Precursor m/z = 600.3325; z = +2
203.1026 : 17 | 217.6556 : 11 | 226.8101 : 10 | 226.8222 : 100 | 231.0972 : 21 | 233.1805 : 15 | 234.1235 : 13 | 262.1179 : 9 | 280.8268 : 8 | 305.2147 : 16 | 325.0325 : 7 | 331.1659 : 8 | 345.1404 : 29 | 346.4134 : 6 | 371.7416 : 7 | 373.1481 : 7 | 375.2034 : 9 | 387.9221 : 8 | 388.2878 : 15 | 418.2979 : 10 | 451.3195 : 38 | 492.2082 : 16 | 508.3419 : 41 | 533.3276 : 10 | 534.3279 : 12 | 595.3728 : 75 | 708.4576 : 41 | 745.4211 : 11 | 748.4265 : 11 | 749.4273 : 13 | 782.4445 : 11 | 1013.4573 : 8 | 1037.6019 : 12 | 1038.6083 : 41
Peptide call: TENFLSGK[+304.2071] (confidence 99%)
Modifications: a TMTpro tag on K8; Elemental formula: C47[13C]7H87N11[15N]2O17; Calculated mass: 1198.6518 Da; Error: -1.2 ppm; Matched intensity: 49%; Cleavages seen: 6 of 7; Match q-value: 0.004; Organism: Bdellovibrio bacteriovorus; Precursor neutral mass: 1198.650 Da
Peak annotations: y1 451.3195 | y2 508.3419 | y3 595.3728 | y4 708.4576 | b2 231.0972 | b3 345.1404 | b4 492.2082 | a2 203.1026 | int. NF-28 234.1235 | int. NF 262.1179 | int. NFL 375.2034 | cleaved tag 305.2147

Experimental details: Digestion of the proteins employed trypsin. Source instrument: Orbitrap Fusion Lumos.